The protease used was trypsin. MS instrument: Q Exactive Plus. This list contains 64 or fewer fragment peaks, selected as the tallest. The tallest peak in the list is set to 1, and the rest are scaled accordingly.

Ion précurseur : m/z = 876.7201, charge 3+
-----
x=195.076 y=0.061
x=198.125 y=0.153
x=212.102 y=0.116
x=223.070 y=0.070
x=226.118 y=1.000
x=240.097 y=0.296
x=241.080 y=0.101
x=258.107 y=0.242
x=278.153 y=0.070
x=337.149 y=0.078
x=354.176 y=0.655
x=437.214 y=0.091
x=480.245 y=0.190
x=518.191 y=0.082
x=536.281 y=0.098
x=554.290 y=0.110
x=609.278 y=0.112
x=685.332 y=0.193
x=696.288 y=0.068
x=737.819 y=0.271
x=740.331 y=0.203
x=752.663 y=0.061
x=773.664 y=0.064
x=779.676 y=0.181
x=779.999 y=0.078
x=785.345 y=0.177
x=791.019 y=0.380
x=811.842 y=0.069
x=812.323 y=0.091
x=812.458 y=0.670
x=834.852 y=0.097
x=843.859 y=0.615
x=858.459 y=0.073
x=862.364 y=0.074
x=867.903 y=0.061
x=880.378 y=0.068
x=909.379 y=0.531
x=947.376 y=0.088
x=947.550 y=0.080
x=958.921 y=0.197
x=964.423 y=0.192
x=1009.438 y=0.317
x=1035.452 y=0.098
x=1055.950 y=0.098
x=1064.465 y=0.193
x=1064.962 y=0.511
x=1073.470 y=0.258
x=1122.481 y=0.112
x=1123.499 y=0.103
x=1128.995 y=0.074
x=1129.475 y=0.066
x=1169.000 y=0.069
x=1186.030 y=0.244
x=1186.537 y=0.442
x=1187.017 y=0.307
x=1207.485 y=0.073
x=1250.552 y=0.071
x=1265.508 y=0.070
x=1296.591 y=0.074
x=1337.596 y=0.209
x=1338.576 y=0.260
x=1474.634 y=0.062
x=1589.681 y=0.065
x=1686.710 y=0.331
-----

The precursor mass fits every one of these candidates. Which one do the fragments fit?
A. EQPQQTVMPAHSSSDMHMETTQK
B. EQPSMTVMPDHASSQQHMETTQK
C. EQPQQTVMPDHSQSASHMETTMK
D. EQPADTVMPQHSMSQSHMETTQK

Choice C, EQPQQTVMPDHSQSASHMETTMK. The b and y ions that match come to 10 for A, 3 for B, 19 for C and 2 for D.

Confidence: very high
Identified fragments:
278.15 y(2)+
480.25 y(4)+
740.33 y(6)+
964.42 y(8)+
1035.45 y(9)+
1122.48 y(10)+
1250.55 y(11)+
1337.60 y(12)+
1474.63 y(13)+
737.82 y(13)++
1589.68 y(14)+
1686.71 y(15)+
843.86 y(15)++
909.38 y(16)++
958.92 y(17)++
1009.44 y(18)++
1073.47 y(19)++
1186.03 y(21)++
791.02 y(21)+++
258.11 b(2)+
834.85 y(15)-H2O++
1064.47 y(19)-H2O++
1064.96 y(19)-NH3++
1129.00 y(20)-NH3++
240.10 b(2)-H2O+
241.08 b(2)-NH3+
337.15 b(3)-H2O+
198.13 internal QP-CO
226.12 internal QP
354.18 internal QPQ
554.29 internal PQQTV
685.33 internal PQQTVM
1186.54 y(21)++ 13C